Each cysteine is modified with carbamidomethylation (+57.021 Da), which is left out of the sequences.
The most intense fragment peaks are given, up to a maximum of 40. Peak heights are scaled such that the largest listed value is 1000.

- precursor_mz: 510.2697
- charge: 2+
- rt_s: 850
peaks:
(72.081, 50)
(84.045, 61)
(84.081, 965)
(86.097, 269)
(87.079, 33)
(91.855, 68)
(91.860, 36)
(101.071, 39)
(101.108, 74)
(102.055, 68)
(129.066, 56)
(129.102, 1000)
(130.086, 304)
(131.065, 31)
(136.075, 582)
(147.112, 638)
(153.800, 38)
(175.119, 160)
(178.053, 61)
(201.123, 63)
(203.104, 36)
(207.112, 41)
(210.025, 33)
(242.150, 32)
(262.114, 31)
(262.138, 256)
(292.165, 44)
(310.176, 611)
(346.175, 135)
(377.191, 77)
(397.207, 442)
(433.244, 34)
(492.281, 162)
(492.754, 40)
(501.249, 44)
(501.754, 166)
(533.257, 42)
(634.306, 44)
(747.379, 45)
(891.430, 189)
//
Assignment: KGSITAAEDK
Conf.: 99%
PTMs: none
Monoisotopic mass: 1018.5295 Da
Mass error: -4.5 ppm
Intensity explained: 58%
Backbone bonds with an ion: 6 of 9
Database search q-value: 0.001
Protein match: Pleiotropic ABC efflux transporter of multiple drugs (PDR5, P33302)
Location: 1168-1177
Measured neutral mass: 1018.525 Da
Fragment assignments:
mz,ion
84.045,E-H2O immonium
84.081,K-NH3 immonium
86.097,L/I immonium
101.108,a(1)
102.055,E immonium
129.102,y(1)-H2O
130.086,y(1)-NH3
147.112,y(1)
262.138,y(2)
501.754,precursor-NH3²⁺
533.257,y(5)
634.306,y(6)
747.379,y(7)
891.430,y(9)

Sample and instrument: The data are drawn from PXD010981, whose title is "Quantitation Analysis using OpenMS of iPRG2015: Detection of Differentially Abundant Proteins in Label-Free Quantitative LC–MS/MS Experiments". The sample was sourced from Saccharomyces cerevisiae. The sample: strain: S288c (ATCC 204508); material: tryptic digest of whole cells with spiked-in protein digests; spike-in mixture: sample 1. Digestion enzyme: trypsin. The instrument was Q Exactive, and the fragmentation method was HCD.